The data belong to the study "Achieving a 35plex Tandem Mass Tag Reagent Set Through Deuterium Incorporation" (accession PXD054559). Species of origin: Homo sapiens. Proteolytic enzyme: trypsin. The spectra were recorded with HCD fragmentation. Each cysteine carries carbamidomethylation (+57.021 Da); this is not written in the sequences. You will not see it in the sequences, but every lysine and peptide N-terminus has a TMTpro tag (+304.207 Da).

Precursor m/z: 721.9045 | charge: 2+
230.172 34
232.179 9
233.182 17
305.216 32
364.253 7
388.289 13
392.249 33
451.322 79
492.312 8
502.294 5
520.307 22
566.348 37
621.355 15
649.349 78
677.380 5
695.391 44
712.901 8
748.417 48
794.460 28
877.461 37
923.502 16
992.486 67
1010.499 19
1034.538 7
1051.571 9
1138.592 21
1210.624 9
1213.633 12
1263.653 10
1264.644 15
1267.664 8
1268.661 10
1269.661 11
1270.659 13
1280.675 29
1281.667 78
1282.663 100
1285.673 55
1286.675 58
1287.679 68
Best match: SQEVEDK
Conf.: very strong, 99%
Mods: only the fixed ones | Elemental formula: C49[13C]14H105N11[15N]4O22 | Monoisotopic mass: 1441.7910 Da | Precursor error: +2.4 ppm | Share of listed intensity explained: 50% | Backbone bonds with an ion: 6 of 6 | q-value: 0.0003 | Order not fixed by the main ion series: none
Labelled peaks: {"305.22": "intact tag", "364.25": "a_1", "392.25": "b_1", "451.32": "y_1", "492.31": "a_2", "502.29": "b_2-H2O", "520.31": "b_2", "566.35": "y_2", "621.36": "a_3", "649.35": "b_3", "677.38": "y_3-H2O", "695.39": "y_3", "712.90": "parent-H2O(2+)", "748.42": "b_4", "794.46": "y_4", "877.46": "b_5", "923.50": "y_5", "992.49": "b_6", "1034.54": "y_6-NH3", "1051.57": "y_6"}